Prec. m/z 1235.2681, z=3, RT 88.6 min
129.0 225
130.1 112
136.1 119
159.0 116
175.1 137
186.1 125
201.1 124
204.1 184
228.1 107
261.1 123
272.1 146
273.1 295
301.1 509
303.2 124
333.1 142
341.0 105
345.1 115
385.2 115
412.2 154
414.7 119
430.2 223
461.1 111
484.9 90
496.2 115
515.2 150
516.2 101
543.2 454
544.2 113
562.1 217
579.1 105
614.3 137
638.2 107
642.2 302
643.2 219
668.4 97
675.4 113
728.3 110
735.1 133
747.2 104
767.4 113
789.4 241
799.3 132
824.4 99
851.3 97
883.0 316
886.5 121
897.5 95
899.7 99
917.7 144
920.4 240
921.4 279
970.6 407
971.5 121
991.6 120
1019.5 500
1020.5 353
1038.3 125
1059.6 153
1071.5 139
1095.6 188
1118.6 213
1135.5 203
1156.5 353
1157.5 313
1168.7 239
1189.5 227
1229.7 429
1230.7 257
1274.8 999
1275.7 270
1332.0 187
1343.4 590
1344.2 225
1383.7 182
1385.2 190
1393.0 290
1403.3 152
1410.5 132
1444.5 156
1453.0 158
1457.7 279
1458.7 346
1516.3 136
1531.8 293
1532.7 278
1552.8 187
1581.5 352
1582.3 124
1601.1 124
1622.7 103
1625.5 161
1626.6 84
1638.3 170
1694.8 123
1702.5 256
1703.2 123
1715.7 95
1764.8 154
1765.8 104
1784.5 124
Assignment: HYEIVFMVHPDQSEQVPGMIERYTAAITGAEGK (secure)
Modified residues: none
Monoisotopic mass: 3702.7811 Da
Bond coverage: 15 of 32
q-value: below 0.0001
Annotation:
* 204.1 = y2
* 333.1 = y3
* 461.1 = y5
* 562.1 = y6
* 675.4 = y7
* 1764.8 = y17
* 883.0 = y17 2+
* 1168.7 = y22 2+
* 1274.8 = y24 2+
* 1343.4 = y25 2+
* 1531.8 = y28 2+
* 1581.5 = y29 2+
* 1638.3 = y30 2+
* 1702.5 = y31 2+
* 1135.5 = y31 3+
* 301.1 = b2
* 430.2 = b3
* 543.2 = b4
* 272.1 = b4 2+
* 642.2 = b5
* 789.4 = b6
* 920.4 = b7
* 1019.5 = b8
* 1156.5 = b9
* 970.6 = b16 2+
* 1622.7 = b28 2+
* 186.1 = y2-H2O
* 412.2 = b3-H2O
* 273.1 = a2
* 515.2 = a4
* 614.3 = a5
* 136.1 = imm. Y
* 544.2 = b4 M+1
* 1020.5 = b8 M+1
* 1157.5 = b9 M+1
* 1765.8 = y17 M+1

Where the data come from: Digestion: trypsin. Mass spectrometer: Orbitrap Fusion. Fragmentation method: HCD. Fragment masses are of low resolution, good to about 0.5 m/z.